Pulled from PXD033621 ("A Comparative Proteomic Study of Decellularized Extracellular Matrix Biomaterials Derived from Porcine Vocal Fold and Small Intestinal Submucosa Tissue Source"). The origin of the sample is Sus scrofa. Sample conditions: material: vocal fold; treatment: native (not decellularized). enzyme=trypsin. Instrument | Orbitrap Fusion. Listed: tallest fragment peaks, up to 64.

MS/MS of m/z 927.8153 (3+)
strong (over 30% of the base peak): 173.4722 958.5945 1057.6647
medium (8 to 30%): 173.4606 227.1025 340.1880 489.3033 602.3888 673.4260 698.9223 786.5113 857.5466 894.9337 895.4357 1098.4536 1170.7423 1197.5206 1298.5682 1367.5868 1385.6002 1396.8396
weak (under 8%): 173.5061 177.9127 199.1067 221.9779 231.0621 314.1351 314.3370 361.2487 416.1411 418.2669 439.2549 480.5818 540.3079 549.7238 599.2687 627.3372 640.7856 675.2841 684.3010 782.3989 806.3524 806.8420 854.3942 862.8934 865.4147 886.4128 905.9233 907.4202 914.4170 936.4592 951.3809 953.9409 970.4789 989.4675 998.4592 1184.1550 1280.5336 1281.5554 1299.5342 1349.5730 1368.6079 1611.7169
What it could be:
  N(deam)DANPETHAFVTSPEIVTALAIAGTLK (confidence 0.90)
  NDAN(deam)PETHAFVTSPEIVTALAIAGTLK (confidence 0.05)
PTMs: deamidation on N1
Monoisotopic mass: 2780.4232 Da
Precursor error: +0.3 ppm
Explained intensity: 62%
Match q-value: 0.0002
What each peak is, taking the likeliest candidate:
| m/z | ion |
|---|---|
| 958.5945 | y10 |
| 1057.6647 | y11 |
| 1197.5206 | b11 |
| 857.5466 | y9 |
| 786.5113 | y8 |
| 673.4260 | y7 |
| 1098.4536 | b10 |
| 1396.8396 | y14 |
| 1385.6002 | b13 |
| 227.1025 | internal PE |
| 489.3033 | y5 |
| 340.1880 | internal PEI |
| 602.3888 | y6 |
| 1367.5868 | b13-H2O |
| 1170.7423 | y12 |
| 1298.5682 | b12 |
| 698.9223 | y14²⁺ |
| 418.2669 | y4 |
| 806.3524 | b15²⁺ |
| 684.3010 | b13-H2O²⁺ |
| 951.3809 | b9 |
| 416.1411 | b4 |
| 599.2687 | b11²⁺ |
| 862.8934 | b16²⁺ |
| 953.9409 | b18-H2O²⁺ |
| 989.4675 | b19-H2O²⁺ |
| 314.1351 | internal SPE |
| 1281.5554 | b12-NH3 |
| 640.7856 | b12-H2O²⁺ |
| 199.1067 | internal PE-CO |
| 439.2549 | internal PEIV |
| 549.7238 | b10²⁺ |
| 998.4592 | b19²⁺ |
| 231.0621 | b2 |
| 361.2487 | y3 |
| 540.3079 | internal PEIVT |